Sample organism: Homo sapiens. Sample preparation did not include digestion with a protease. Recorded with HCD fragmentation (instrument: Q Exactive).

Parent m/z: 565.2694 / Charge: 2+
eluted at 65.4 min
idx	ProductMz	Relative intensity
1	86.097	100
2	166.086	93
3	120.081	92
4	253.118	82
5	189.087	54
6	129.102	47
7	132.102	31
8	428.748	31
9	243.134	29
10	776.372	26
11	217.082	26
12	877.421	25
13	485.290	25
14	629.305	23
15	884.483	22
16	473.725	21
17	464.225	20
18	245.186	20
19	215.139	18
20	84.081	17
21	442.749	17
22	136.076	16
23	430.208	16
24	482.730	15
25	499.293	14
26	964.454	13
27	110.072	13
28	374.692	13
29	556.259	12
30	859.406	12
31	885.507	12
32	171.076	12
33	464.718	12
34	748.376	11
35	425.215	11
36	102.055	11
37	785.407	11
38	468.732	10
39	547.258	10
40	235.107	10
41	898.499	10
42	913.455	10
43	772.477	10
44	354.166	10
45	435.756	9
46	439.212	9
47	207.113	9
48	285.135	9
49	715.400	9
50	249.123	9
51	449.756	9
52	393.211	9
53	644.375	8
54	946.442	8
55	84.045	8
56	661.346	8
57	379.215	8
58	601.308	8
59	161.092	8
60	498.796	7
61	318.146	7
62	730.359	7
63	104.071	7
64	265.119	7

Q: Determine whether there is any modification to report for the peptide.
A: None to report.

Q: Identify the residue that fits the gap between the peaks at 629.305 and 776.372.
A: Gap 147.067: phenylalanine (F), residue mass 147.068.

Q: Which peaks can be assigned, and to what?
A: 166.086 [y1]; 253.118 [y2]; 354.166 [y3]; 913.455 [y7]; 217.082 [b2]; 629.305 [b5]; 776.372 [b6]; 877.421 [b7]; 439.212 [b7^2]; 964.454 [b8]; 482.730 [b8^2]; 235.107 [y2-H2O]; 464.225 [b4-H2O]; 859.406 [b7-H2O]; 430.208 [b7-H2O^2]; 946.442 [b8-H2O]; 473.725 [b8-H2O^2]; 189.087 [a2]; 601.308 [a5]; 748.376 [a6]; 556.259 [parent-H2O^2]; 249.123 [internal-FT]; 285.135 [internal-HF]; 84.045 [immonium E-H2O]; 84.081 [immonium K-NH3]; 102.055 [immonium E]; 110.072 [immonium H]; 120.081 [immonium F]

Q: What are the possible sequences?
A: SEKHFFTSF, high, 99%

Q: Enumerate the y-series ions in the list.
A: y1, y2, y3 and y7.